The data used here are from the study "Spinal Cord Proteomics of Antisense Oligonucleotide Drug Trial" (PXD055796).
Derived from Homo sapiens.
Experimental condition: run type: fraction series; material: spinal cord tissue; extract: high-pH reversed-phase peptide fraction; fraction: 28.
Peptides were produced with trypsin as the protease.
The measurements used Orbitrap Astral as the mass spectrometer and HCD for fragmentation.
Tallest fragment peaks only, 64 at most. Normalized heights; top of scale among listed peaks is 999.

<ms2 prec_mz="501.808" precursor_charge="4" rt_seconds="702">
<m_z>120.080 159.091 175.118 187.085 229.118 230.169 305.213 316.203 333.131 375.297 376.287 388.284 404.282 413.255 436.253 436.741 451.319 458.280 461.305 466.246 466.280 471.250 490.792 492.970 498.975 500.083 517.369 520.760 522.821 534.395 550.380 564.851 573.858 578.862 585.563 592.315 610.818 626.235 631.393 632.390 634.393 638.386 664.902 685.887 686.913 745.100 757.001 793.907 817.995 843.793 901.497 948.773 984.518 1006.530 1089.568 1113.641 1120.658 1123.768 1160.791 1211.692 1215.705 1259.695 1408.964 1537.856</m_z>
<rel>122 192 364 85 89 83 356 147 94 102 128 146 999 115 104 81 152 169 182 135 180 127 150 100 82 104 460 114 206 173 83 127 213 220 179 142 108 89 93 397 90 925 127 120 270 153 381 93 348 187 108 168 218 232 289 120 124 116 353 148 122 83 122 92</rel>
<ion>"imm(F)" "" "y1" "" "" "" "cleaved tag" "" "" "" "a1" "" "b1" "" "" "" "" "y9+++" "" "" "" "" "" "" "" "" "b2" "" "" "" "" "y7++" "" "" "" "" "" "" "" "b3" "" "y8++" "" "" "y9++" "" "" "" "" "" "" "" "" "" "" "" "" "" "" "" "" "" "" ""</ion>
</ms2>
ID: [+304.2071]-VLDPFT[-18.0106]IK[+304.2071]PLDR [low, 55%]; [+304.2071]-VLDPFTIK[+304.2071]PLD[-18.0106]R [very low, 25%]; anything else [very low, 20%]
Same sequence; the site is what is uncertain.
Organism: Homo sapiens